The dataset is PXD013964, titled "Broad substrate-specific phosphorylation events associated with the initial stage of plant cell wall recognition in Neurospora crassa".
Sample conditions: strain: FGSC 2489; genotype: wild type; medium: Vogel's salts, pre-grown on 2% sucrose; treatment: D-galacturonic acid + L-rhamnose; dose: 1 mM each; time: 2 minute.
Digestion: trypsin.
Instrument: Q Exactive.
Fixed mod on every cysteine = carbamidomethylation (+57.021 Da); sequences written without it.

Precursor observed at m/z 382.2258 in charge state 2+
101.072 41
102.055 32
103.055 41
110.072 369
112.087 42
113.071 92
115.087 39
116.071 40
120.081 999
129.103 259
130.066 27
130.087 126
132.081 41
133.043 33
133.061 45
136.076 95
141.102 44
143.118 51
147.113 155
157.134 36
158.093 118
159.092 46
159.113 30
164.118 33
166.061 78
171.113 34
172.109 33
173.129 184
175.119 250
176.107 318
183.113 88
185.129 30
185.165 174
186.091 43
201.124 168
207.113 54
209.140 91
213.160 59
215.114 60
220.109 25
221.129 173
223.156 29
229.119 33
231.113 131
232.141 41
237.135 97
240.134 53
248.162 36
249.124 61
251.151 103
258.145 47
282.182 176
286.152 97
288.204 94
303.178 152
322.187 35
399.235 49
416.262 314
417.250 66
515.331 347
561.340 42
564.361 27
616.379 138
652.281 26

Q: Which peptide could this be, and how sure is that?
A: {"FTVLAGR": 0.99}

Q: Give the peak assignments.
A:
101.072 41 none
102.055 32 none
103.055 41 none
110.072 369 none
112.087 42 Imm-R-NH3
113.071 92 none
115.087 39 none
116.071 40 none
120.081 999 Imm-F
129.103 259 none
130.066 27 none
130.087 126 none
132.081 41 none
133.043 33 none
133.061 45 none
136.076 95 none
141.102 44 none
143.118 51 none
147.113 155 none
157.134 36 int(LA-CO)
158.093 118 y1-NH3+
159.092 46 none
159.113 30 none
164.118 33 none
166.061 78 none
171.113 34 none
172.109 33 none
173.129 184 int(TV-CO)
175.119 250 y1+
176.107 318 none
183.113 88 int(TV-H2O)
185.129 30 int(LA)
185.165 174 int(VL-CO)
186.091 43 none
201.124 168 int(TV)
207.113 54 none
209.140 91 none
213.160 59 int(VL)
215.114 60 y2-NH3+
220.109 25 none
221.129 173 a2+
223.156 29 none
229.119 33 none
231.113 131 b2-H2O+
232.141 41 y2+
237.135 97 none
240.134 53 none
248.162 36 none
249.124 61 b2+
251.151 103 none
258.145 47 none
282.182 176 none
286.152 97 y3-NH3+
288.204 94 none
303.178 152 y3+
322.187 35 none
399.235 49 y4-NH3+
416.262 314 y4+
417.250 66 none
515.331 347 y5+
561.340 42 none
564.361 27 none
616.379 138 y6+
652.281 26 none

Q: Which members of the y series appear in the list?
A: y1, y2, y3, y4, y5 and y6.